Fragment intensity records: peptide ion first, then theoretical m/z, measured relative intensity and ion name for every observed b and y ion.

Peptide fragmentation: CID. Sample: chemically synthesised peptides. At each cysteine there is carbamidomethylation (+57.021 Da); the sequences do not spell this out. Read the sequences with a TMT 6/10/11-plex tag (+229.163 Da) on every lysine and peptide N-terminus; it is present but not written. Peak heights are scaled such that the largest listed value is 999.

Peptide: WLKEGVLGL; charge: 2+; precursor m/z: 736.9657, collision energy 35
1171.724 = 40 b6
1072.656 = 20 b5
1057.682 = 130 y8
1015.634 = 30 b4
944.598 = 110 y7
886.591 = 40 b3
671.418 = 480 b8²⁺
642.908 = 889 b7²⁺
586.366 = 999 b6²⁺
536.831 = 420 b5²⁺
529.334 = 60 b2
508.321 = 270 b4²⁺
416.250 = 80 b1

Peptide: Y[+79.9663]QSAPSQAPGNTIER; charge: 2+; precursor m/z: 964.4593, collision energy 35
1753.800 = 120 b14
1455.719 = 80 y14
1410.625 = 40 b11
1327.660 = 140 y13
1296.582 = 40 b10
1240.628 = 160 y12
1169.591 = 939 y11
1142.508 = 689 b8
1072.538 = 120 y10
1071.471 = 210 b7
985.506 = 80 y9
943.412 = 40 b6
857.448 = 350 y8
856.380 = 30 b5
786.410 = 999 y7
759.328 = 569 b4
689.358 = 60 y6
688.290 = 60 b3
632.336 = 40 y5
601.258 = 100 b2
518.293 = 50 y4
473.200 = 90 b1
417.246 = 20 y3
393.709 = 20 y7²⁺

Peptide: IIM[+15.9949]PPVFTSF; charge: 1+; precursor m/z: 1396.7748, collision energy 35
1231.696 = 230 b9
1144.664 = 210 b8
1054.528 = 50 y9
1043.616 = 260 b7
941.444 = 110 y8
896.548 = 230 b6
794.408 = 999 y7
700.427 = 30 b4
697.356 = 30 y6
603.374 = 330 b3
456.338 = 110 b2

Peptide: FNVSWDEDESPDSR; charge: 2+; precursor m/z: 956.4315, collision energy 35
1737.744 = 50 b13
1650.712 = 779 b12
1535.625 = 160 y13
1438.632 = 210 b10
1421.582 = 130 y12
1351.600 = 410 b9
1322.513 = 320 y11
1235.481 = 140 y10
1222.558 = 999 b8
1107.531 = 210 b7
1049.402 = 140 y9
978.488 = 919 b6
934.375 = 729 y8
863.461 = 110 b5
805.332 = 160 y7
690.305 = 759 y6
677.382 = 220 b4
590.350 = 250 b3
561.263 = 420 y5
491.282 = 290 b2
474.231 = 60 y4
377.239 = 130 b1

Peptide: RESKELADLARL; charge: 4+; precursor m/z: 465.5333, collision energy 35
771.472 = 166 y7
658.388 = 166 y6
587.351 = 250 y5
524.643 = 500 b10³⁺
500.964 = 333 b9³⁺
472.324 = 416 y4
450.761 = 416 y8²⁺
424.927 = 166 b7³⁺
401.248 = 250 b6³⁺
363.554 = 999 b5³⁺
359.240 = 250 y3
320.539 = 83 b4³⁺

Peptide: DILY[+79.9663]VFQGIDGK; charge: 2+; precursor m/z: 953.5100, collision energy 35
1561.823 = 80 y11
1530.744 = 30 b11
1473.723 = 410 b10
1448.739 = 100 y10
1358.696 = 110 b9
1335.655 = 100 y9
1245.612 = 60 b8
1188.590 = 190 b7
1092.625 = 170 y8
1060.532 = 130 b6
993.557 = 240 y7
913.463 = 999 b5
846.488 = 60 y6
814.395 = 220 b4
718.430 = 240 y5
661.408 = 40 y4
571.365 = 130 b3
548.324 = 130 y3
458.281 = 140 b2
433.297 = 559 y2
376.276 = 50 y1
345.197 = 160 b1

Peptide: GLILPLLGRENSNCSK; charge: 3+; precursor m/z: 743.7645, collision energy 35
1603.842 = 40 y12
1280.621 = 20 y9
1067.499 = 90 y7
1006.686 = 50 b8
972.051 = 160 y15²⁺
949.665 = 120 b7
938.456 = 130 y6
927.509 = 80 b15²⁺
915.509 = 480 y14²⁺
883.993 = 20 b14²⁺
858.967 = 529 y13²⁺
836.581 = 200 b6
824.413 = 110 y5
803.978 = 200 b13²⁺
802.425 = 999 y12²⁺
753.898 = 20 y11²⁺
737.381 = 100 y4
723.497 = 330 b5
703.440 = 90 b11²⁺
697.356 = 60 y10²⁺
646.419 = 100 b10²⁺
640.814 = 110 y9²⁺
626.444 = 669 b4
623.338 = 140 y3
612.304 = 20 y8²⁺
581.897 = 160 b9²⁺
513.360 = 529 b3
469.732 = 10 y6²⁺
463.308 = 140 y2
400.276 = 310 b2
376.276 = 120 y1
287.192 = 130 b1